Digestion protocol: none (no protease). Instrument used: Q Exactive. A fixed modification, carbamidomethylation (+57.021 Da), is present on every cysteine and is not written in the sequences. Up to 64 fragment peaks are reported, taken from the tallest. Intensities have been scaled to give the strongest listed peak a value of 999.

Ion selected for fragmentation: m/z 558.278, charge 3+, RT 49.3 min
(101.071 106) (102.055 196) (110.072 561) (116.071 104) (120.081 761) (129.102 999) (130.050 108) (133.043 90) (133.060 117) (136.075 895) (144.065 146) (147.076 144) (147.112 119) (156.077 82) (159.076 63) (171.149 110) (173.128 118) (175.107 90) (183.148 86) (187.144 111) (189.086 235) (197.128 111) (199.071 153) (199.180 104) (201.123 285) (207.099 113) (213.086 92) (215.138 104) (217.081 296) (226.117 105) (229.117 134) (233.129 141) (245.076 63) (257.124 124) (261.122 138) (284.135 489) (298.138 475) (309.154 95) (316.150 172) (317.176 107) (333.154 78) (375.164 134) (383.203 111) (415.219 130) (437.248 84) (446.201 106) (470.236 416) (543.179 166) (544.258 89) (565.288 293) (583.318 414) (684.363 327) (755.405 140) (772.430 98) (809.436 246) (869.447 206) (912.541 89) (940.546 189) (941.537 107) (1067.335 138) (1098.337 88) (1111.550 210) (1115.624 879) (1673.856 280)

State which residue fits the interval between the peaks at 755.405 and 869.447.
The gap comes to 114.042. The residue that fits is asparagine (N), residue mass 114.043.

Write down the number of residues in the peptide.
15 residues long.

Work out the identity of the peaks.
147.076 y1 +Q; 284.135 y2 +H; 383.203 y3 +V; 470.236 y4 +S; 583.318 y5 +L; 684.363 y6 +T; 755.405 y7 +A; 869.447 y8 +N; 565.288 y10++ +PY; 217.081 b2 +DT; 316.150 b3 +V; 415.219 b4 +V; 544.258 b5 +E; 130.050 y1-NH3; 1111.550 y10-H2O; 199.071 b2-H2O; 298.138 b3-H2O; 189.086 a2; 173.128 int TV-CO; 187.144 int TL-CO; 197.128 int TL-H2O; 201.123 int TV; 215.138 int TL; 229.117 int VE; 233.129 int PY-CO; 261.122 int PY; 375.164 int PYN; 437.248 int LSVH; 446.201 int PYNA; 101.071 Q immonium; 102.055 E immonium; 110.072 H immonium; 136.075 Y immonium

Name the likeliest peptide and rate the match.
DTVVEPYNATLSVHQ (99%)

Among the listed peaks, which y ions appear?
y1, y2, y3, y4, y5, y6, y7, y8 and y10.

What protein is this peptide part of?
Tubulin beta-4A chain (Tubb4a, Q9D6F9), residues 177 to 191; number of other genes with the same peptide: 5.

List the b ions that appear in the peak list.
b2, b3, b4 and b5.